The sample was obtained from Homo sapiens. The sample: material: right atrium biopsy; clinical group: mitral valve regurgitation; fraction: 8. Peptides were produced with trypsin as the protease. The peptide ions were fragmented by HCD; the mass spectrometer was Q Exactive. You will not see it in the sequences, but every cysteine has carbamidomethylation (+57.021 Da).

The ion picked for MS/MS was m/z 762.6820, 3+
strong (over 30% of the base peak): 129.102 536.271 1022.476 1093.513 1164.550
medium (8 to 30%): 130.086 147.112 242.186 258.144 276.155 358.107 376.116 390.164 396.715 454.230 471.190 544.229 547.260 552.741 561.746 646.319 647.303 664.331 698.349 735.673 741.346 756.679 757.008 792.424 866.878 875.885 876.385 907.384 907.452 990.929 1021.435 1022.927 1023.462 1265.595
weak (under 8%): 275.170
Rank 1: KLGEM(+15.99)W(+31.99)NNTAADDKQPYEK
Reliability: 85%
Could also be: something else 15%
Modifications: oxidation on M5 and dioxidation on W6 | Chemical formula: C97H148N26O36S | Mass error: -1.2 ppm | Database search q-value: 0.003 | Residues whose order the peaks leave open: K1-L2, G3-N8, P16-Y17
Peak identities: 129.102 y1-H2O+ | 130.086 y1-NH3+ | 147.112 y1+ | 242.186 b2+ | 258.144 y2-H2O+ | 276.155 y2+ | 390.164 int(PYE) | 396.715 y6++ | 454.230 y7++ | 536.271 y4+ | 547.260 y9++ | 552.741 b9-H2O++ | 561.746 b9++ | 646.319 y5-H2O+ | 647.303 y5-NH3+ | 664.331 y5+ | 741.346 prec-CH4SO+++ | 756.679 prec-H2O+++ | 757.008 prec-NH3+++ | 792.424 y6+ | 866.878 b15-H2O++ | 875.885 b15++ | 876.385 b15++ iso1 | 907.452 y7+ | 990.929 y17-CH4SO++ | 1021.435 b8+ | 1022.476 y8+ | 1022.927 y17++ | 1093.513 y9+ | 1164.550 y10+ | 1265.595 y11+